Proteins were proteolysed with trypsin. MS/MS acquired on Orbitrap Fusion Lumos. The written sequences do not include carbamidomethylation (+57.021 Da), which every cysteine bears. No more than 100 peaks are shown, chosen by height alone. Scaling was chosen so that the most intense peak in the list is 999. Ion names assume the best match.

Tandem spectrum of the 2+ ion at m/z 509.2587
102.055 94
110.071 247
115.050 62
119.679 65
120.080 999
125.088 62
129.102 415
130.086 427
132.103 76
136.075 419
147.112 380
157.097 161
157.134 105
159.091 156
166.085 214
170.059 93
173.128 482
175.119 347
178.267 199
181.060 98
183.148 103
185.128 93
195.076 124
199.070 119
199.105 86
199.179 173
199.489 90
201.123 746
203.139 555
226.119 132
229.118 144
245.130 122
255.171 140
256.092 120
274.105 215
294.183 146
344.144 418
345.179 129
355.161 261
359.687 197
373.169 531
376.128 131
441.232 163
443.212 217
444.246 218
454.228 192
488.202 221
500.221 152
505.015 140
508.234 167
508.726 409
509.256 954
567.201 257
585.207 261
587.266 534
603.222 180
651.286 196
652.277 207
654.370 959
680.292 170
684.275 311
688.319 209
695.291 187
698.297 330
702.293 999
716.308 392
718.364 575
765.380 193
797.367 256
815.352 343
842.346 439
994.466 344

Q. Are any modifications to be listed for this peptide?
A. No modifications to list.

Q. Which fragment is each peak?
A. 203.139: y2 +LA | 157.097: b2 +VG | 373.169: b4 +SE | 587.266: b6 +VD | 702.293: b7 +D | 185.128: y2-H2O | 226.119: b3-H2O | 355.161: b4-H2O | 454.228: b5-H2O | 797.367: b8-H2O | 129.102: a2 | 345.179: a4 | 509.256: p²⁺ | 256.092: GSE-H2O internal | 274.105: GSE internal | 344.144: EVD internal | 443.212: VDDL internal | 102.055: E immonium

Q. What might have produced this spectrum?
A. VGSEVDDLLA, 98%

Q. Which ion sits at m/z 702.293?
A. The peak at m/z 702.293 is assigned to b7, which represents the first 7 residues (VGSEVDD), charge 1+.

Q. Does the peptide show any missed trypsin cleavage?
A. Count: 0.

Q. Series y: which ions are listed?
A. y2.

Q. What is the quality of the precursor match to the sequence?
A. The error is +0.2 ppm, given a calculated m/z of 509.2586.